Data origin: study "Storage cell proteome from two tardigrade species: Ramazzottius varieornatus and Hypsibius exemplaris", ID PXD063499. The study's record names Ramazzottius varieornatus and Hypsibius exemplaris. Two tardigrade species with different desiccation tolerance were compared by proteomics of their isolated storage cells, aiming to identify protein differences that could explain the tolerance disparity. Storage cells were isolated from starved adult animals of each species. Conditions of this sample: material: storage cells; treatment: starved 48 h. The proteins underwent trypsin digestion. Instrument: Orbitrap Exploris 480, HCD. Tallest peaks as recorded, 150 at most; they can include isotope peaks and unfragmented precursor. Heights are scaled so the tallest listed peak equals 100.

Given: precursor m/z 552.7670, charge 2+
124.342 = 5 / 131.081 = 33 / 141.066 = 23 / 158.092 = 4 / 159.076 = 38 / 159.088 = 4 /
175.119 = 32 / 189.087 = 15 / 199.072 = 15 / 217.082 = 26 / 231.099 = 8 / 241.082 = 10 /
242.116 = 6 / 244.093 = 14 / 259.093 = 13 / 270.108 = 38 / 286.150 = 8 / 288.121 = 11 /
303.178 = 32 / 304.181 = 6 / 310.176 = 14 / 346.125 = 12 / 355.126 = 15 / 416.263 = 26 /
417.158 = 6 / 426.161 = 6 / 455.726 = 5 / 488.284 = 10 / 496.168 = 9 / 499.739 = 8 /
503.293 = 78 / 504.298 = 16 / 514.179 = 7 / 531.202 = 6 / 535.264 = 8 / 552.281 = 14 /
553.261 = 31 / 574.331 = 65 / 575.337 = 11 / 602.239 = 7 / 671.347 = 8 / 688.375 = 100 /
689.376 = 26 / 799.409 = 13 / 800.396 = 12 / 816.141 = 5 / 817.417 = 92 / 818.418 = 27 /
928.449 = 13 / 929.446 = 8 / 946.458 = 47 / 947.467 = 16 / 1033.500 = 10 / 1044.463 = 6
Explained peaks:
mz,ion
131.081,a2
141.066,b2-H2O
158.092,y1-NH3
159.076,b2
175.119,y1
189.087,int(SE-CO)
199.072,int(SE-H2O)
217.082,int(SE)
231.099,int(EE-CO)
241.082,int(EE-H2O)
244.093,int(EN)
259.093,int(EE)
270.108,b3-H2O
286.150,y2-NH3
288.121,b3
303.178,y2
304.181,y2 M+1
346.125,int(SEE)
416.263,y3
417.158,b4
503.293,y4
504.298,y4 M+1
514.179,b5-NH3
531.202,b5
574.331,y5
575.337,y5 M+1
602.239,b6
671.347,y6-NH3
688.375,y6
689.376,y6 M+1
799.409,y7-H2O
800.396,y7-NH3
817.417,y7
818.418,y7 M+1
928.449,y8-H2O
929.446,y8-H2O M+1
946.458,y8
947.467,y8 M+1
1033.500,y9
Interpretation: ASEENASIQR (confident)
PTMs: none
Chemical formula: C43H73N15O19
Bond coverage: 9 of 9
Measured neutral mass: 1103.519 Da
Residues whose order the peaks leave open: none